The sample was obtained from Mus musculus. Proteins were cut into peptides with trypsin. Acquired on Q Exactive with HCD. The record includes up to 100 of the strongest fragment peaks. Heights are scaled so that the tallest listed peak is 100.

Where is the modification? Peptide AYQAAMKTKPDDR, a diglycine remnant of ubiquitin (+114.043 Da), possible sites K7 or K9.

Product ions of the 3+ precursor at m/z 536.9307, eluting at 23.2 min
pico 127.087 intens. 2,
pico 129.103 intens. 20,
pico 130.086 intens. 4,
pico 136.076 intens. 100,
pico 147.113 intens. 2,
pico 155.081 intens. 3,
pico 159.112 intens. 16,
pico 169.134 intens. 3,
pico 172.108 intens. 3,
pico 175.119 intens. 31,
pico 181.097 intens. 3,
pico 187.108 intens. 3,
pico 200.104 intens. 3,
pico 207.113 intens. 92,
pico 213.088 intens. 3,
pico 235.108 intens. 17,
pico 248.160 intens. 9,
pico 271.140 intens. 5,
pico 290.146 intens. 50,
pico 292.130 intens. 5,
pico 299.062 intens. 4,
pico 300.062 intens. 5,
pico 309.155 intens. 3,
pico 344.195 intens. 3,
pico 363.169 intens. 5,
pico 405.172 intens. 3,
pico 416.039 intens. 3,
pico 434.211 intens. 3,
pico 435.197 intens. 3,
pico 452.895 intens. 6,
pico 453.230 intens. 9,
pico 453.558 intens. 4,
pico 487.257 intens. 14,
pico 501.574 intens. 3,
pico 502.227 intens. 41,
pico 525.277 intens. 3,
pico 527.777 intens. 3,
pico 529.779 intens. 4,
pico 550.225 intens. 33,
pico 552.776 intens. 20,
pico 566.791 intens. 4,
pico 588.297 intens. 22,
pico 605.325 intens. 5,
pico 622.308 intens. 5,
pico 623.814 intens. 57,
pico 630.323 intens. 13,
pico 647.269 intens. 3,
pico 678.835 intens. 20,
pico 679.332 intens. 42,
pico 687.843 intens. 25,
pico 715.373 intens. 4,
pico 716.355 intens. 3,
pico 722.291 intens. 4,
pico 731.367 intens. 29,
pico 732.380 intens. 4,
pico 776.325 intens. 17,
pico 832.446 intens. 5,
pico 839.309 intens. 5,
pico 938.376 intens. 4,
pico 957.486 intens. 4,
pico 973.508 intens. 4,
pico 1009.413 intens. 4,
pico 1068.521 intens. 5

The observation of y5 at 630.323 and y6 at 731.367 is consistent with K7 and inconsistent with K9. The modified residue is K7: AYQAAMK(gg)TKPDDR.

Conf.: almost certain, 99%
Identified fragments: 136.08 -> Y immonium, 172.11 -> int(QA-CO), 175.12 -> y1, 200.10 -> int(QA), 207.11 -> a2, 213.09 -> int(PD), 235.11 -> b2, 271.14 -> int(QAA), 290.15 -> y2, 292.13 -> int(YQ), 344.20 -> int(K(gg)T), 363.17 -> b3, 405.17 -> y3, 487.26 -> y7 2+, 502.23 -> y4, 552.78 -> y8 2+, 588.30 -> y9 2+, 623.81 -> y10 2+, 630.32 -> y5, 678.84 -> y11-H2O 2+, 679.33 -> y11-NH3 2+, 687.84 -> y11 2+, 731.37 -> y6, 973.51 -> y7